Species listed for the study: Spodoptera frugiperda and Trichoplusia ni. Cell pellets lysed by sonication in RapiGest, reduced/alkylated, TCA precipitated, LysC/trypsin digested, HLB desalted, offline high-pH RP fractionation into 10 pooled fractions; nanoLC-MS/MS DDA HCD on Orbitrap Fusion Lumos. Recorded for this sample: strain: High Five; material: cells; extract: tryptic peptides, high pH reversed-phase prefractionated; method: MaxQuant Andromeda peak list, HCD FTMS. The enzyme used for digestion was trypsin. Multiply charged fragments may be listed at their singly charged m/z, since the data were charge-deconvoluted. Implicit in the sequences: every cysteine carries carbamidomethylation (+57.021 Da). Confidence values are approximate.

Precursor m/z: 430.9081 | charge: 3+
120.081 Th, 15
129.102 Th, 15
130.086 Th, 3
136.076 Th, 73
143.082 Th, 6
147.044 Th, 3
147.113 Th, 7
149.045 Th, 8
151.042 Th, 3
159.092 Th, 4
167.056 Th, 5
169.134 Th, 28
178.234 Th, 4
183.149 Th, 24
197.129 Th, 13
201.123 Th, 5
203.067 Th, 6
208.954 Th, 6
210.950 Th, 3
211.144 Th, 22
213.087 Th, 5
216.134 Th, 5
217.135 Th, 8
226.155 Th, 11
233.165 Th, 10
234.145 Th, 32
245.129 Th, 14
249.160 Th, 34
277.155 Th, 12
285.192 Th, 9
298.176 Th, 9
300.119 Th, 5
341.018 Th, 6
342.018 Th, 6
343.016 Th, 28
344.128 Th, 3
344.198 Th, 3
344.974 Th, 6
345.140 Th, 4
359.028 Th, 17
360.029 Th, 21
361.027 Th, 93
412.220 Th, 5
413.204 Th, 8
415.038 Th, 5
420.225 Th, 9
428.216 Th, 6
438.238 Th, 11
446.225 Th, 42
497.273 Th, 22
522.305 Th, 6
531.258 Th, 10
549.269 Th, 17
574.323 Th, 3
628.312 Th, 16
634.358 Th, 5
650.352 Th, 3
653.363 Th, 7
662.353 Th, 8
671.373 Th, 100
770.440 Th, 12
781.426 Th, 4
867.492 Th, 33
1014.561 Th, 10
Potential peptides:
  YLFPVPKPDSK	99%
Elemental formula: C63H95N13O16
Theoretical neutral mass: 1289.7020 Da
Error: +0.4 ppm
Explained intensity: 55%
Bonds covered: 8 of 10
Assigned peaks:
m/z 671.373: y6
m/z 136.076: immonium Y
m/z 446.225: y4
m/z 249.160: a2
m/z 867.492: y8
m/z 234.145: y2
m/z 169.134: internal PV-CO
m/z 120.081: immonium F
m/z 129.102: y1-H2O
m/z 245.129: internal FP
m/z 197.129: internal PV
m/z 770.440: y7
m/z 277.155: b2
m/z 438.238: internal PKPD
m/z 226.155: internal PK
m/z 1014.561: y9
m/z 217.135: internal FP-CO
m/z 653.363: y6-H2O
m/z 147.113: y1
m/z 203.067: internal DS
m/z 428.216: y4-H2O
m/z 634.358: internal PVPKPD
m/z 216.134: y2-H2O
m/z 300.119: internal PDS
m/z 213.087: internal PD
m/z 574.323: y5
m/z 344.198: internal FPV
m/z 130.086: y1-NH3